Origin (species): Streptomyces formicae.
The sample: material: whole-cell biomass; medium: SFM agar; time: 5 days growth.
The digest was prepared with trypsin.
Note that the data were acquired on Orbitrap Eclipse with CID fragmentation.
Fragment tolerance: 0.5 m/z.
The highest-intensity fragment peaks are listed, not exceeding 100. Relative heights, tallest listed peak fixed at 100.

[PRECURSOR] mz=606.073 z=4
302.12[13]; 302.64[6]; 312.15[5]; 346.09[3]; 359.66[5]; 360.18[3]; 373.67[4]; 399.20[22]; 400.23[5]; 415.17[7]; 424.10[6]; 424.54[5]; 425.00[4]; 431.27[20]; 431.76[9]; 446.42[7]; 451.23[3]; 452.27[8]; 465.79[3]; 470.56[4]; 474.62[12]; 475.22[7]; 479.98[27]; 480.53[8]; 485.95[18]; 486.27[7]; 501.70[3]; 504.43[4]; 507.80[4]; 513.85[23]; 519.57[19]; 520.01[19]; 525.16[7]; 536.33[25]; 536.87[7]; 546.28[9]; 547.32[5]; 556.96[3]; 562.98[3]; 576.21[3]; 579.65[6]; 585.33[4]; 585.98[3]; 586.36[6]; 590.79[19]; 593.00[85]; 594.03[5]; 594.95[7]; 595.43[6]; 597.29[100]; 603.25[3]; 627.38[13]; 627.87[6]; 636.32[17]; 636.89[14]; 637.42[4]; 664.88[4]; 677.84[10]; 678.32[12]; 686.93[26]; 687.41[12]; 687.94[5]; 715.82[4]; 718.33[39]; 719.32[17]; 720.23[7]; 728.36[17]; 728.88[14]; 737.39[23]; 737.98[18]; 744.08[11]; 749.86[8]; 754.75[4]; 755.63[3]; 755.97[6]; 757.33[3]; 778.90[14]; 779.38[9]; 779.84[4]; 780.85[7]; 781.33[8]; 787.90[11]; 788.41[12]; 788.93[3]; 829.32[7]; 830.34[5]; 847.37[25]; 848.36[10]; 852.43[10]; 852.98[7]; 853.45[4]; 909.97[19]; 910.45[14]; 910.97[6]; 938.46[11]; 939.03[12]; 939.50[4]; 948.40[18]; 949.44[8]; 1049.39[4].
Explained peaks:
m/z 302.12: y5²⁺
m/z 312.15: y2
m/z 399.20: y3
m/z 400.23: y3 M+1
m/z 431.27: b5²⁺
m/z 479.98: b6²⁺
m/z 536.33: b7²⁺
m/z 546.28: y4
m/z 585.33: y5-H2O
m/z 593.00: b8²⁺
m/z 603.25: y5
m/z 627.38: b9-H2O²⁺
m/z 636.32: b9²⁺
m/z 686.93: b10²⁺
m/z 718.33: y6
m/z 719.32: y6 M+1
m/z 737.39: b11²⁺
m/z 778.90: b12-H2O²⁺
m/z 780.85: y14²⁺
m/z 788.41: b12²⁺
m/z 847.37: y7
m/z 848.36: y7 M+1
m/z 852.43: b13²⁺
m/z 909.97: b14²⁺
m/z 938.46: b15²⁺
m/z 948.40: y8
m/z 949.44: y8 M+1
m/z 1049.39: y9
ID: [+304.2071]-TALRDPLLSTTTEDGFSHR
Conf.: 99%
Chemical formula: C98[13C]7H170N28[15N]2O35; Monoisotopic mass: 2420.2620 Da; Matched intensity: 44%; Bonds covered: 13 of 18; Precursor neutral mass: 2420.263 Da; Residues whose order the peaks leave open: T1-D5, H18-R19